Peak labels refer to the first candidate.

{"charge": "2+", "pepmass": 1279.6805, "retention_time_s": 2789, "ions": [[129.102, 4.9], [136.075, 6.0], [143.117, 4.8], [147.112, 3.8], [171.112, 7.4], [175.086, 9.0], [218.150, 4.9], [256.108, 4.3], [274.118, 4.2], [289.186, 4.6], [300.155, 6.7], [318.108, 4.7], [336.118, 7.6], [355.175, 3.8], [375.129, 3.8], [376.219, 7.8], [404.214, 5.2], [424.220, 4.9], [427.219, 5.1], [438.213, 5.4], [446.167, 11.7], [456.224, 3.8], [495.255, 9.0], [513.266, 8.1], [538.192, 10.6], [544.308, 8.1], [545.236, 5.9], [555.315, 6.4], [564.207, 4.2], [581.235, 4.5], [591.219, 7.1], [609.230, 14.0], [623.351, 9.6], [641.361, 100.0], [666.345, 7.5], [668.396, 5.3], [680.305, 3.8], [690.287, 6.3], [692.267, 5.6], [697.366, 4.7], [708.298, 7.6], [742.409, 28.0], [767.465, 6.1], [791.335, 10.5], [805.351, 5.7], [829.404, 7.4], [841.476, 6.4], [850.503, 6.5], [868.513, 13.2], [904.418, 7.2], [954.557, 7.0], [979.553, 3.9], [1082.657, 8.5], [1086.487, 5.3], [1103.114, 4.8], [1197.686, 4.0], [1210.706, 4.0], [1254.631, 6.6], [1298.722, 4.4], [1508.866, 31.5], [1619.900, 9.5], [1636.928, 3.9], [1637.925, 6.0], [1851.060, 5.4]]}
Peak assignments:
y7 641.361
y15 1508.866
y8 742.409
b5 609.230
int GDW[Oxidation]A 446.167
b4 538.192
b7-H2O 791.335
y7-H2O 623.351
y16-NH3 1619.900
int PPASAA 495.255
y11 1082.657
y6 544.308
y4 376.219
b6 708.298
b3 336.118
int AV 171.112
b8-H2O 904.418
b5-H2O 591.219
y10 954.557
y9 841.476
int PLTDK 555.315
b6-H2O 690.287
imm Y 136.075
y16+i 1637.925
y18 1851.060
int PLTDKL 668.396
int PLTD 427.219
y2 218.150
int PPASA 424.220
y1-H2O 129.102
y21-H2O^2 1103.114
int AV-CO 143.117
b3-H2O 318.108
y3 289.186
a5 581.235
y13 1298.722
int W[Oxidation]A 274.118
y12 1197.686
y16 1636.928
a6 680.305
int GDW[Oxidation] 375.129
y1 147.112
Proposed peptides: {"YGDW[Oxidation]AVTIQPLTDKLVTPPASAAK": "probable, 90%"}
Mods: oxidation on W4
Chemical formula: C117H184N28O36
Error: +1.4 ppm
Matched intensity: 76%
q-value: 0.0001
Measured neutral mass: 2557.346 Da
Residues whose order the peaks leave open: Y1-D3, T7-I8, P10-L11, P19-A20

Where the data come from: Sample source (organism): Prevotella intermedia ATCC 25611 = DSM 20706. Experimental condition: strain: ATCC 25611; medium: brain-heart infusion and tryptic soy broth with hemin, vitamin K and cysteine; time: 24 h growth. The digesting enzyme was trypsin. The measurements were made on Orbitrap Fusion Lumos.